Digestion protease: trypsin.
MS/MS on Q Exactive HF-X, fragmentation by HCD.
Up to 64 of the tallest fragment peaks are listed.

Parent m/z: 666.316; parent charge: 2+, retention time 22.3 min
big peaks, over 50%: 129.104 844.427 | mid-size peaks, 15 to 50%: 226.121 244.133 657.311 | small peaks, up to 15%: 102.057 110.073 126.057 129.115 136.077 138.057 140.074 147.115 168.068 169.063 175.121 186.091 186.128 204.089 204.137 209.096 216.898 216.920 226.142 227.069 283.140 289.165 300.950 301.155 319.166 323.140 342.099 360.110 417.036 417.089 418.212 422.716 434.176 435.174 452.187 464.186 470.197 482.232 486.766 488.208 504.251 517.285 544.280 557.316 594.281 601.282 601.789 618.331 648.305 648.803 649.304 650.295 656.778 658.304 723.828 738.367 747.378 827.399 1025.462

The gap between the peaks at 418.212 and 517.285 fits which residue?
The match is valine (V): gap 99.073, residue mass 99.068.

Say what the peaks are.
175.121 y1 +R; 289.165 y2 +N; 418.212 y3 +E; 517.285 y4 +V; 618.331 y5 +T; 747.378 y6 +E; 844.427 y7 +P; 422.716 y7(2+); 486.766 y8(2+) +K; 544.280 y9(2+) +D; 601.789 y10(2+) +D; 360.110 b3 +EDD; 488.208 b4 +K; 301.155 y5-NH3(2+); 827.399 y7-NH3; 227.069 b2-H2O; 342.099 b3-H2O; 470.197 b4-H2O; 1025.462 b9-H2O; 102.057 a1; 657.311 parent-H2O(2+); 244.133 int(DK); 129.115 Imm-R

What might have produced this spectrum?
  EDDKPETVENR | 0.99

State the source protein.
Adenylate kinase (adk, A0AAW9JXV1, Carnobacterium maltaromaticum), residues 162 to 172; the same sequence is also encoded elsewhere (other genes: 1).